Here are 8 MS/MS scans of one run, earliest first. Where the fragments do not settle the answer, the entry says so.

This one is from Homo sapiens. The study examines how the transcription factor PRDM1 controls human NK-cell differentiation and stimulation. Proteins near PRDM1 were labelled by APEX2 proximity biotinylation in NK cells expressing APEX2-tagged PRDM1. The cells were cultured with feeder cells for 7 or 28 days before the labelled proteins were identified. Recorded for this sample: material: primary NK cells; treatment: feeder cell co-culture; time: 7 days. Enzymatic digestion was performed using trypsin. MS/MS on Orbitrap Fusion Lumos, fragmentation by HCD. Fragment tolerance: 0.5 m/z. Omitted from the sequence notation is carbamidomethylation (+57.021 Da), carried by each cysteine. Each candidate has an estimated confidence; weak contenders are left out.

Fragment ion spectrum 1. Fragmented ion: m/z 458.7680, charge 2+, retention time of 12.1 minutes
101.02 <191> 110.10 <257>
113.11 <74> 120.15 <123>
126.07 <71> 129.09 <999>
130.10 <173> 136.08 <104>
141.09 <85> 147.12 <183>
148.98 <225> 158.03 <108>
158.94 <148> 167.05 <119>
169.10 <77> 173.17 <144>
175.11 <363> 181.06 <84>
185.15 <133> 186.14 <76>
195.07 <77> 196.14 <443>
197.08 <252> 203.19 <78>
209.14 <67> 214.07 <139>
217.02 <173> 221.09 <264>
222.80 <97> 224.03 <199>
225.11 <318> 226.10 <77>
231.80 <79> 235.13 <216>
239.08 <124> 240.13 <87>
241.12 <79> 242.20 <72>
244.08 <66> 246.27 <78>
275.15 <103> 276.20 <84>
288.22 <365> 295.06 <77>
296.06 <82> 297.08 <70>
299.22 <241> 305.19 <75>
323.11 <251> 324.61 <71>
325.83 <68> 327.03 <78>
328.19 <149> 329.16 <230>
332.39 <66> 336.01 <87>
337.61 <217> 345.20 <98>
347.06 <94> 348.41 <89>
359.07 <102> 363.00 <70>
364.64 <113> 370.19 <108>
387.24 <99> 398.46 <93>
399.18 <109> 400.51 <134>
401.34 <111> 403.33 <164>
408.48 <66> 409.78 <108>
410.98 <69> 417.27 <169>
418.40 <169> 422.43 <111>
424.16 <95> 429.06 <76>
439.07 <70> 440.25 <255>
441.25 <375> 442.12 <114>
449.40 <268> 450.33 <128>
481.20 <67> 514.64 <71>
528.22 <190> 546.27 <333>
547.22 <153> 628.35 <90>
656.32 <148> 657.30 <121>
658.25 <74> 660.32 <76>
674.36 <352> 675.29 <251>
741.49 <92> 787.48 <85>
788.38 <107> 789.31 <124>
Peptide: QLKEELR via the M+1 peak (confidence 0.99)
Molecular formula: C39H70N12O13; Theoretical neutral mass: 914.5185 Da
Identified fragments: 101.02 (a1), 175.11 (y1), 214.07 (a2), 225.11 (b2-NH3), 288.22 (y2), 370.19 (b3), 417.27 (y3), 449.40 (precursor-H2O 2+), 481.20 (b4-H2O), 546.27 (y4), 547.22 (y4 isotope), 628.35 (b5), 674.36 (y5), 741.49 (b6), 787.48 (y6)

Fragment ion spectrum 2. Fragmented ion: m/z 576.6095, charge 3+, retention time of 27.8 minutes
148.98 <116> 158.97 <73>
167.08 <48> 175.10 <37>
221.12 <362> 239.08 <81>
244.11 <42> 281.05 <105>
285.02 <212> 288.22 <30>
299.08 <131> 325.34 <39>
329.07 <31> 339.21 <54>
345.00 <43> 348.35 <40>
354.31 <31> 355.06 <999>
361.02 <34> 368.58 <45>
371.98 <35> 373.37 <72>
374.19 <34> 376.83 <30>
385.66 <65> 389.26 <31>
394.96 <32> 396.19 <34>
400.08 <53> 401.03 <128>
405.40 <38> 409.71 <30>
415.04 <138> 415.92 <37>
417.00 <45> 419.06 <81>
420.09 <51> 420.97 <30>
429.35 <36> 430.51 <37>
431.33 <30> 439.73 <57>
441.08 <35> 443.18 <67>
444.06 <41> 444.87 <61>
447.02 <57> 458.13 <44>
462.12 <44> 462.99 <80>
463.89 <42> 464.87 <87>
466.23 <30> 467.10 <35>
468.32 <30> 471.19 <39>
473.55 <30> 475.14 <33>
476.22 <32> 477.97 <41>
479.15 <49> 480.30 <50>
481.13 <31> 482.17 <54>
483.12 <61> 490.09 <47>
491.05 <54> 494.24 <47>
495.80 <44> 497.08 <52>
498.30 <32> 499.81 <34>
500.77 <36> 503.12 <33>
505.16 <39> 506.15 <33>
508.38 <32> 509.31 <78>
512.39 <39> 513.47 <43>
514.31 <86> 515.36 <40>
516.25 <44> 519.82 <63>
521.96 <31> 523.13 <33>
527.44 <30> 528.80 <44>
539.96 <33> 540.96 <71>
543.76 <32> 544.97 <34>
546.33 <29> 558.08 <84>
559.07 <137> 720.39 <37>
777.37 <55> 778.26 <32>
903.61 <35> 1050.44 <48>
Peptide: HAYHPACLGPSYPTR via the M+1 peak (confidence 0.55) / none of these (confidence 0.45)
Identified fragments: 175.10 (y1), 355.06 (y3-H2O or b3-NH3), 419.06 (b7 2+), 509.31 (b4), 720.39 (y6), 777.37 (y7), 778.26 (y7 isotope), 1050.44 (y9)

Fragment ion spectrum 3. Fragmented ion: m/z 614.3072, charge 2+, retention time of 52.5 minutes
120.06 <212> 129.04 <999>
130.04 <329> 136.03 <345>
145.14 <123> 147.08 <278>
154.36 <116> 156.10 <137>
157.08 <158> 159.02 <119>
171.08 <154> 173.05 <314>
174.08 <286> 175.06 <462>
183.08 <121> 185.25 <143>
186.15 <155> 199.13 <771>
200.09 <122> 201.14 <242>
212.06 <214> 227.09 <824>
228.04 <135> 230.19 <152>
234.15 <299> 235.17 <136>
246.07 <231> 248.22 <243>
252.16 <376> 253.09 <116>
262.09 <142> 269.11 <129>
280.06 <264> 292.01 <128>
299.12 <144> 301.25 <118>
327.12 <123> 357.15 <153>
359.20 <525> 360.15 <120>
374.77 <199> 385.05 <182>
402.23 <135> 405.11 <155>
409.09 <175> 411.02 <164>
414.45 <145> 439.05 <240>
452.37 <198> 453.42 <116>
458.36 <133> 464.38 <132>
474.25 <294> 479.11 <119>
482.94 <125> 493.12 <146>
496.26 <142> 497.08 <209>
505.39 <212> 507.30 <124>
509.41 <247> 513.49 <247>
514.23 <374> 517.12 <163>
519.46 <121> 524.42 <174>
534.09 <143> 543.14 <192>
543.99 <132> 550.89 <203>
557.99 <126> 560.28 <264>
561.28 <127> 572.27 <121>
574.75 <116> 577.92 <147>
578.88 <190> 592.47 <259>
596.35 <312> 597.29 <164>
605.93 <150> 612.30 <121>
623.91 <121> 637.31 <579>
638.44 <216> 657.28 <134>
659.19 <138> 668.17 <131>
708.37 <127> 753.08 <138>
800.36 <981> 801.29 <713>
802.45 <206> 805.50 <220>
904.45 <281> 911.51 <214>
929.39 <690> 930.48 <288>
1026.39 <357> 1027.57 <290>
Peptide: LSPEYYDLAR via the M+1 peak (confidence 0.99)
Molecular formula: C56H83N13O18; Theoretical neutral mass: 1225.5979 Da
Identified fragments: 136.03 (imm. Y), 157.08 (y1-H2O), 173.05 (a2), 175.06 (y1), 183.08 (b2-H2O), 201.14 (b2), 246.07 (y2), 280.06 (b3-H2O), 359.20 (y3), 360.15 (y3 isotope), 409.09 (b4-H2O), 474.25 (y4), 514.23 (y8 2+), 572.27 (b5-H2O), 637.31 (y5), 638.44 (y5 isotope), 800.36 (y6), 929.39 (y7), 930.48 (y7 isotope), 1026.39 (y8), 1027.57 (y8 isotope)

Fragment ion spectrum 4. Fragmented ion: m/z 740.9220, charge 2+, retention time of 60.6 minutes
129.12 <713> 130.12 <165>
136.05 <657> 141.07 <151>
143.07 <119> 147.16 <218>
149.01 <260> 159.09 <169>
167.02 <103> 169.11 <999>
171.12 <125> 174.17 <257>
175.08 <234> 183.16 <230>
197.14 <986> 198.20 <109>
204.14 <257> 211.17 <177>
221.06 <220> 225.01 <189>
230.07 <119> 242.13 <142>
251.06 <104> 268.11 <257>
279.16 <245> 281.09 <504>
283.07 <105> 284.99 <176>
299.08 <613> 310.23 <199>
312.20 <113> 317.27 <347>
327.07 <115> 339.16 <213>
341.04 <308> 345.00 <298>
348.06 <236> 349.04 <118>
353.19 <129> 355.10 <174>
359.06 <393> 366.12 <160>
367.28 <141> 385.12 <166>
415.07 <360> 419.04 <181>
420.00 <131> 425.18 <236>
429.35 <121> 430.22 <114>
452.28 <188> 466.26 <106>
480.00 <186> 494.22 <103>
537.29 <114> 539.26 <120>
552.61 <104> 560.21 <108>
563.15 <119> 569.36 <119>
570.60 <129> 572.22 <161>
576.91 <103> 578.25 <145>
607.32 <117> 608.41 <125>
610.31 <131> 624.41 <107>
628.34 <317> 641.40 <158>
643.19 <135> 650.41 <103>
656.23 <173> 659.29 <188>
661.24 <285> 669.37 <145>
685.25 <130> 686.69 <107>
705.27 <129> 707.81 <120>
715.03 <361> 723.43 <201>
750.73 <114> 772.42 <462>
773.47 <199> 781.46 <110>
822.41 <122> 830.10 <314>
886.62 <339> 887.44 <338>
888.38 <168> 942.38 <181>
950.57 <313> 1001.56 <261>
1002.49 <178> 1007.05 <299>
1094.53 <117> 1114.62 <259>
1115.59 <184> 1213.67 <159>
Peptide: VAPVINN(deam)GSPTILGK (confidence 0.85) / VAPVIN(deam)NGSPTILGK (confidence 0.10)
Molecular formula: C66H113N17O21; Theoretical neutral mass: 1479.8297 Da
Identified fragments (first sequence): 129.12 (y1-H2O), 143.07 (a2), 147.16 (y1), 171.12 (b2), 204.14 (y2), 268.11 (b3), 299.08 (y3-H2O), 317.27 (y3), 339.16 (a4), 430.22 (y4), 452.28 (a5), 607.32 (y12 2+), 610.31 (y6-H2O), 628.34 (y6), 772.42 (y8), 773.47 (y8 isotope), 887.44 (y9), 888.38 (y9 isotope), 950.57 (b10), 1001.56 (y10), 1002.49 (y10 isotope), 1114.62 (y11), 1115.59 (y11 isotope), 1213.67 (y12)

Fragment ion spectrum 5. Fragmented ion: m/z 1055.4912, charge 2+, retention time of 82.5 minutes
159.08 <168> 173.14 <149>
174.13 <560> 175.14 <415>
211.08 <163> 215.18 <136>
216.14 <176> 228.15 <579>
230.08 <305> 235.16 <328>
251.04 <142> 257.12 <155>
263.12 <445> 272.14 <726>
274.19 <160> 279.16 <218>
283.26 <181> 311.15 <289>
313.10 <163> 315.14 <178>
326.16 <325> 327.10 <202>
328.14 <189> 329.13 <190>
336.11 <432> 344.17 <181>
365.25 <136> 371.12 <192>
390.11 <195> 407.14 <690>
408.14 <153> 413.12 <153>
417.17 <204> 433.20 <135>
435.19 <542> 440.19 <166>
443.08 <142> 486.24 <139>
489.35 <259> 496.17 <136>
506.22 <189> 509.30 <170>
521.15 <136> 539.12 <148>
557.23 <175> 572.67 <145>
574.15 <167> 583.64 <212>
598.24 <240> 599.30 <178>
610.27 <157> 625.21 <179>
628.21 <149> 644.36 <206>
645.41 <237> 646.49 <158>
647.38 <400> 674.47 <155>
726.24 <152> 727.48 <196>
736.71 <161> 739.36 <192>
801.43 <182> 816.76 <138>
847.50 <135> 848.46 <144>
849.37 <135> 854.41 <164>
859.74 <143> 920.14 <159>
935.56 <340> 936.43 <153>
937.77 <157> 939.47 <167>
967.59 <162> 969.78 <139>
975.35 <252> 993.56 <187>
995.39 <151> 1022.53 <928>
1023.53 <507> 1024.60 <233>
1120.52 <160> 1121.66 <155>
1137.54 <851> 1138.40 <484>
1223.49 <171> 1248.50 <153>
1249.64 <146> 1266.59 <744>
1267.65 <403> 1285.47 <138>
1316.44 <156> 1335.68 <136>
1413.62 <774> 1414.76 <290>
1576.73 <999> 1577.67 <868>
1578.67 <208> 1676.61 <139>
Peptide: VGDYVYFENSSSN(deam)PYLVR (confidence 0.50) / VGDYVYFEN(deam)SSSNPYLVR (confidence 0.45)
Identified fragments (first sequence): 175.14 (y1), 257.12 (y2-NH3), 272.14 (b3), 274.19 (y2), 407.14 (a4), 417.17 (b4-H2O), 435.19 (b4), 506.22 (a5), 647.38 (y5), 920.14 (y15 2+), 936.43 (y8), 1023.53 (y9), 1024.60 (y9 isotope), 1120.52 (y10-NH3), 1137.54 (y10), 1138.40 (y10 isotope), 1266.59 (y11), 1267.65 (y11 isotope), 1413.62 (y12), 1414.76 (y12 isotope), 1576.73 (y13), 1577.67 (y13 isotope)

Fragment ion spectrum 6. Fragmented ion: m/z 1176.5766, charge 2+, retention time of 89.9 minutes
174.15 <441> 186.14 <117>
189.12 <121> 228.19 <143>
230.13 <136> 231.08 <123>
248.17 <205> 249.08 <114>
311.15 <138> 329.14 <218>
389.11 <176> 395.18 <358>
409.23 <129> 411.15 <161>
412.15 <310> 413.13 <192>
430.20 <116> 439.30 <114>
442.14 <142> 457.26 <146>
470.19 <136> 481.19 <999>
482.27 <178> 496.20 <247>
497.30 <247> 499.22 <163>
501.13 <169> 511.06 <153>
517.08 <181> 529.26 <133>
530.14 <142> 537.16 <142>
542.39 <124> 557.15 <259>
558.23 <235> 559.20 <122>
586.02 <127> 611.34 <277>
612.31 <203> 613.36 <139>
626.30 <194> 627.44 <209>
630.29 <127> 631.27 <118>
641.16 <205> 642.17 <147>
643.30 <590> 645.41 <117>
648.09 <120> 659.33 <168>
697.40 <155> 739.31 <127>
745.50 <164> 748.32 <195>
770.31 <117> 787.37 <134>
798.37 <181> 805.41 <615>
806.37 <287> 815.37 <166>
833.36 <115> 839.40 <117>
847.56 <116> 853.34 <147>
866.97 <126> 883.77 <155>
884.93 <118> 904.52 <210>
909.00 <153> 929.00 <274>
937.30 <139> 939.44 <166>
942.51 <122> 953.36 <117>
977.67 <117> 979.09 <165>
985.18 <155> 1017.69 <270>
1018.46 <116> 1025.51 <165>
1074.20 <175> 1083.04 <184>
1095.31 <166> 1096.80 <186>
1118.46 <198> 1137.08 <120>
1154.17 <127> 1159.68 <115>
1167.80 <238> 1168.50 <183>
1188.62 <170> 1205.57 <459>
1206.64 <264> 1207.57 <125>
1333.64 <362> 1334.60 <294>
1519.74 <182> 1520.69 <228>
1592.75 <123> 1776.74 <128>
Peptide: TSGTTEANAWKSTLVGHDTFTK (confidence 0.99)
Molecular formula: C102H158N28O36; Theoretical neutral mass: 2351.1394 Da; Cleavage: one end was not made by the enzyme
Identified fragments: 189.12 (b2), 228.19 (b3-H2O), 230.13 (y2-H2O), 248.17 (y2), 329.14 (b4-H2O), 395.18 (y3), 430.20 (b5-H2O), 496.20 (y4), 611.34 (y5), 630.29 (b7-H2O), 748.32 (y6), 805.41 (y7), 806.37 (y7 isotope), 815.37 (b9-H2O), 833.36 (b9), 904.52 (y8), 1017.69 (y9), 1118.46 (y10), 1167.80 (precursor-H2O 2+), 1188.62 (y11-NH3), 1205.57 (y11), 1206.64 (y11 isotope), 1333.64 (y12), 1334.60 (y12 isotope), 1519.74 (y13)

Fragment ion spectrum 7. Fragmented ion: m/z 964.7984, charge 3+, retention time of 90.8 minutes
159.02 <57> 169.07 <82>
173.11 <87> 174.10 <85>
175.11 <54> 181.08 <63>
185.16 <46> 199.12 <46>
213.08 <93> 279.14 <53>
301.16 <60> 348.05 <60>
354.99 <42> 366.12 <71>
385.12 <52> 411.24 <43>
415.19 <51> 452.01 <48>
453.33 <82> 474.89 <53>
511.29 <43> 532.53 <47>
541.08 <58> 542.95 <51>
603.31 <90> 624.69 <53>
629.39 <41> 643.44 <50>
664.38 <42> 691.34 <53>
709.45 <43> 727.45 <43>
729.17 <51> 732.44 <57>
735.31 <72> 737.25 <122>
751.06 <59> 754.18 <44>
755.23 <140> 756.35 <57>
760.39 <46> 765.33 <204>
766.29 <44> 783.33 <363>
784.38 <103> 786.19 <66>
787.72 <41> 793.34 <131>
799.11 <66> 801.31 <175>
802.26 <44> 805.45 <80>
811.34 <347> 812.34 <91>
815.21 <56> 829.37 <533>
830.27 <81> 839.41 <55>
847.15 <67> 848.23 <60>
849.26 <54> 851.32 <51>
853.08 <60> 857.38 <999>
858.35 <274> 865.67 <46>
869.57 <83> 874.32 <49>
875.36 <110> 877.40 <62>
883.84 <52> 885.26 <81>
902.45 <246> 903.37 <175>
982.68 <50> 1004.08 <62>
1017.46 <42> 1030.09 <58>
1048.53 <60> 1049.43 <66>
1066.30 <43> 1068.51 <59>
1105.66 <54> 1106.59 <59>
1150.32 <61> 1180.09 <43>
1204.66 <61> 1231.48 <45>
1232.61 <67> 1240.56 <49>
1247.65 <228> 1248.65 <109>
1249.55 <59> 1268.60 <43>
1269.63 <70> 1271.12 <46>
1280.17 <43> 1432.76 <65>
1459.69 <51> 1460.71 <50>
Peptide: SLPLQ(deam)TSHALGYYPDPTFPAMAGWGGR via the M+1 peak (confidence 0.75) / SLPLQTSHALGYYPDPTFPAMAGWGGR via the M+2 peak (confidence 0.15)
Identified fragments (first sequence): 159.02 (imm. W), 173.11 (a2), 411.24 (b4), 603.31 (y6), 765.33 (b14 2+), 805.45 (y8), 902.45 (y9), 903.37 (y9 isotope), 1106.59 (b11), 1247.65 (y12), 1248.65 (y12 isotope), 1269.63 (b12), 1432.76 (b13), 1459.69 (y14), 1460.71 (y14 isotope)

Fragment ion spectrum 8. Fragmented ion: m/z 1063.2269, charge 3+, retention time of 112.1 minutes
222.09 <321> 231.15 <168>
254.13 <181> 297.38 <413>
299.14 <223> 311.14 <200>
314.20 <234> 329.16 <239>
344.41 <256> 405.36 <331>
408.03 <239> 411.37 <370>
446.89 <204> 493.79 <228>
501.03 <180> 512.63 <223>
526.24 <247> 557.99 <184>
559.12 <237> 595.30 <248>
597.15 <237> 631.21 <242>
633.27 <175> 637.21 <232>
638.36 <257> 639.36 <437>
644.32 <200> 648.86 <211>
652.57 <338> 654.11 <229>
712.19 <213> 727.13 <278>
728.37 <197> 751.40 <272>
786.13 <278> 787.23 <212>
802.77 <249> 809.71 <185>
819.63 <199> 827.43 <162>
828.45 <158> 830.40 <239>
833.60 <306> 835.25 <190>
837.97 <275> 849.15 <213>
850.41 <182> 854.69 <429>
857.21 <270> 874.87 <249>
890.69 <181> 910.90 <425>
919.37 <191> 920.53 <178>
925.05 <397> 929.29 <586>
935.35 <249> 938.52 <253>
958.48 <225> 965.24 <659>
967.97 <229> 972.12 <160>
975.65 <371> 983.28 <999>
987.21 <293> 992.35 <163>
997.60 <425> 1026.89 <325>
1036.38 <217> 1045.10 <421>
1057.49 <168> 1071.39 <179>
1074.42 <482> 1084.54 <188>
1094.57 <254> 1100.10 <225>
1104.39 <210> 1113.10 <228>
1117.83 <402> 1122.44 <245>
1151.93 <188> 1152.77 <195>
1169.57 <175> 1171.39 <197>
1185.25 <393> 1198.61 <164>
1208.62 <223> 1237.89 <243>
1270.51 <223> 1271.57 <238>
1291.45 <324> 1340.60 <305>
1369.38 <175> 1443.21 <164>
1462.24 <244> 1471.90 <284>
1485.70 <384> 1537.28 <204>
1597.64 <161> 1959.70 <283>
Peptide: FMCAQLPNQVLESISIIDTPGILSGAKQR via the M+1 peak (confidence 0.35) / none of these (confidence 0.65)
Identified fragments: 411.37 (a3), 559.12 (y5), 638.36 (b5), 751.40 (b6), 830.40 (b7-H2O), 835.25 (y16 2+), 929.29 (y9), 1026.89 (y10), 1113.10 (y21 2+), 1271.57 (b23 2+), 1443.21 (b27 2+)